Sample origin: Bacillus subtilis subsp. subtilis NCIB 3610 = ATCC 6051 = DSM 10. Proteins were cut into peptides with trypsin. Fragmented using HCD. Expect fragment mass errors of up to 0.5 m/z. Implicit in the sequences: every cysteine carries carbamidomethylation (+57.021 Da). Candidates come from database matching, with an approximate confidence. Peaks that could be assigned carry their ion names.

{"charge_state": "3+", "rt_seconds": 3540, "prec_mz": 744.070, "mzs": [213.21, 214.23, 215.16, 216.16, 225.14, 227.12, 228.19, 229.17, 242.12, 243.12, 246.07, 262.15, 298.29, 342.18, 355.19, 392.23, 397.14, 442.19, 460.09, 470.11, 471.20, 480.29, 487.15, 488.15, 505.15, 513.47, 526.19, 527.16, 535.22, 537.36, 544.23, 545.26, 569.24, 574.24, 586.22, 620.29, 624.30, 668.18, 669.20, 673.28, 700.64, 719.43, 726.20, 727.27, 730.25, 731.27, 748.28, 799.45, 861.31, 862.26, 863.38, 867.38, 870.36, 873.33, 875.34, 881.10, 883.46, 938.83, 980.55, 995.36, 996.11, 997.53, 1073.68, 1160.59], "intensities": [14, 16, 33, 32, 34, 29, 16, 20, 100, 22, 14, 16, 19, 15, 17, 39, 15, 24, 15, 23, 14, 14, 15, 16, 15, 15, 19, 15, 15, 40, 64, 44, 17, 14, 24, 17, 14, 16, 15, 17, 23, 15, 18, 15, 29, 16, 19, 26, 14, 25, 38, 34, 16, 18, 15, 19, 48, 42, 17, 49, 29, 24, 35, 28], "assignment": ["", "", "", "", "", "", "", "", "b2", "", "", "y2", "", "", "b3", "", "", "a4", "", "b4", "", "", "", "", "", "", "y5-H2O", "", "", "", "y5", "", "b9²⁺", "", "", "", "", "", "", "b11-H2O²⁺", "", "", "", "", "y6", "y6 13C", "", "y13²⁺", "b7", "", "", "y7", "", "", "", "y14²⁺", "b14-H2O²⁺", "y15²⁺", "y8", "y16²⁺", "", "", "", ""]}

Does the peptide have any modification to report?
The answer is no.

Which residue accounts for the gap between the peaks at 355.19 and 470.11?
Between the peaks lies a gap of 114.92, matching aspartate (D), for which the residue mass is 115.03.

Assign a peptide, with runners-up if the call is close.
1) LQLDYLDLYLIHWPGKDK (firm, 99%)

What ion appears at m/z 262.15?
m/z: 262.15 | Ion: y2 | Description: the last 2 residues (DK), charge 1+